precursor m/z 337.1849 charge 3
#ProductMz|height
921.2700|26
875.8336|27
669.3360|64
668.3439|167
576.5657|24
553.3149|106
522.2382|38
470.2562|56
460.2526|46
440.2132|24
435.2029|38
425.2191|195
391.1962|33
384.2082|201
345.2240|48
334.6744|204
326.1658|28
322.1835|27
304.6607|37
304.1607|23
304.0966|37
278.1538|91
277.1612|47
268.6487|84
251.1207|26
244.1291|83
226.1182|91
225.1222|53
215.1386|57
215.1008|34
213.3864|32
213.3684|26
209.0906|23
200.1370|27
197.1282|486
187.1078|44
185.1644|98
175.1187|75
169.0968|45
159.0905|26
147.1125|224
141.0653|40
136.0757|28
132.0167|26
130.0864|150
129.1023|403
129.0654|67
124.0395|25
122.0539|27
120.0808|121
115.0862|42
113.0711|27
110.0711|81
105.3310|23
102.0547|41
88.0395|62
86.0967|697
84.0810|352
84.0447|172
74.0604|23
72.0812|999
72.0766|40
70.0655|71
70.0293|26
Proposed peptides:
  ELVDKFMK, 85%
  EIVDKFMK, 15%
I/L variants: identical fragment masses.
Mods: none
Molecular formula: C46H76N10O13S
Calculated monoisotopic mass: 1008.5314 Da
Mass error: +1.5 ppm
Matched intensity: 70%
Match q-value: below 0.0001
Neutral mass: 1008.533 Da
Order not shown by the fragments: E1-L2
Ion assignments (top candidate):
Imm-V: 72.0812
Imm-L/I: 86.0967
y1-H2O: 129.1023
Imm-K-NH3: 84.0810
y1: 147.1125
y5²⁺: 334.6744
y6²⁺: 384.2082
y3: 425.2191
Imm-E-H2O: 84.0447
y5: 668.3439
y1-NH3: 130.0864
Imm-F: 120.0808
y4: 553.3149
y2: 278.1538
y4-NH3²⁺: 268.6487
int(DK): 244.1291
Imm-D: 88.0395
a2: 215.1386
b2-H2O: 225.1222
y4²⁺: 277.1612
int(VD-CO): 187.1078
a1: 102.0547
int(DKFM): 522.2382
int(VD): 215.1008
int(DKF): 391.1962
y1²⁺: 74.0604

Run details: The sample comes from Maribacter sp. MAR_2009_72. The study asks how particle-associated Maribacter strains degrade laminarin without a canonical polysaccharide utilization locus. Maribacter sp. MAR_2009_72 was grown on limiting casamino acids alone or with added laminarin, glucose or galactose, in triplicate cultures, and whole-cell proteomes were compared. Recorded for this sample: strain: MAR_2009_72 (DSM 29384); material: cells; medium: HaHa_100V with 0.3 g/L casamino acids; treatment: galactose; dose: 2 g/L; time: harvest at OD600 0.25. Peptides were generated by digestion with trypsin. Acquisition: HCD on Q Exactive HF.